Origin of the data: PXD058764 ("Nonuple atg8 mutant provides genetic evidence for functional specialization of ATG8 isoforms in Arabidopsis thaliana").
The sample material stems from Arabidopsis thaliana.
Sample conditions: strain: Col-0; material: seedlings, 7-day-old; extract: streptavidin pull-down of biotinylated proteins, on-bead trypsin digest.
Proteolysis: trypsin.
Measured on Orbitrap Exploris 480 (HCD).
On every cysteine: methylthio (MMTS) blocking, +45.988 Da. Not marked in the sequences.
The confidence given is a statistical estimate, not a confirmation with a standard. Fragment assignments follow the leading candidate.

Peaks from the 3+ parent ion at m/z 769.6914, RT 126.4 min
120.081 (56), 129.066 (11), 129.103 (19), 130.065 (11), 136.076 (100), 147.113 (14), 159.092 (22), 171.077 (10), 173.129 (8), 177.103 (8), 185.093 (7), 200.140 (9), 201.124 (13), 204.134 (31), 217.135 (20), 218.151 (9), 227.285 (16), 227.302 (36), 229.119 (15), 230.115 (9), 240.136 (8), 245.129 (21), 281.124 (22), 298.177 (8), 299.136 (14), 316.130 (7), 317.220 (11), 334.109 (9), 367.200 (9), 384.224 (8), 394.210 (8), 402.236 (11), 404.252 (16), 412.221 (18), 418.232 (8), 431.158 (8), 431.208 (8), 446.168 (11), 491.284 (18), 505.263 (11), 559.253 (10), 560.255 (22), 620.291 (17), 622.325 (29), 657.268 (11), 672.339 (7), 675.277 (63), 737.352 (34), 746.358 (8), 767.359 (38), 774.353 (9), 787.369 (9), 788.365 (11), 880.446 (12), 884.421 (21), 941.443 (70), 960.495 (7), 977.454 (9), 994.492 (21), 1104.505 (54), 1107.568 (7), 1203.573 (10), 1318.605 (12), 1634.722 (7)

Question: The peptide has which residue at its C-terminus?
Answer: Lysine, K.

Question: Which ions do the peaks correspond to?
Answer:
y1 +K: 147.113
y2 +G: 204.134
y3 +I: 317.220
y4 +S: 404.252
y5 +S: 491.284
y6 +M: 622.325
y7 +D: 737.352
y8 +F: 884.421
y9 +G: 941.443
y12 +DVY: 1318.605
b2 +GA: 129.066
b3 +T: 230.115
b10: 1104.505
b11 +V: 1203.573
y1-H2O: 129.103
b4-H2O: 299.136
b5-H2O: 412.221
int(SL-CO): 173.129
int(SL): 201.124
int(PF-CO): 217.135
int(PF): 245.129
int(SLP): 298.177
int(WE): 316.130
int(DMS): 334.109
int(WED): 431.158
int(PFW): 431.208
int(PFWE): 560.255
int(PFWED): 675.277
int(PFWEDV): 774.353
imm F: 120.081
imm Y: 136.076
imm W: 159.092

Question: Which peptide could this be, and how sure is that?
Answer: GATSLPFWEDVYGFDMSSIGK
Conf.: 0.99
Also possible: none in contention